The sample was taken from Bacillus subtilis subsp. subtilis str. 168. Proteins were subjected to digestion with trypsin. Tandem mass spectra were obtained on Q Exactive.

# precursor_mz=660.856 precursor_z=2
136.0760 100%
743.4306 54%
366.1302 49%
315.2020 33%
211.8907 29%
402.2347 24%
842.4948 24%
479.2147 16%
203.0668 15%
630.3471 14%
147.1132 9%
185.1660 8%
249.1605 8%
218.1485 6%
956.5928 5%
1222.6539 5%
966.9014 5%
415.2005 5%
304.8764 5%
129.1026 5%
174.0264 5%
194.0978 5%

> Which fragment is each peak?
147.1132 [y1], 218.1485 [y2], 315.2020 [y3], 402.2347 [y4], 630.3471 [y6], 743.4306 [y7], 842.4948 [y8], 203.0668 [b2], 366.1302 [b3], 479.2147 [b4], 129.1026 [y1-H2O], 136.0760 [immonium Y]

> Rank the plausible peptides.
1. SDYLVIVESPAK 99%

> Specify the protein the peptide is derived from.
DNA topoisomerase 1 (topA, P39814), residues 2 to 13.

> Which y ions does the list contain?
y1, y2, y3, y4, y6, y7 and y8.

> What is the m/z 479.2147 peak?
m/z 479.2147 is identified as b4, representing the first 4 residues (SDYL), charge 1+.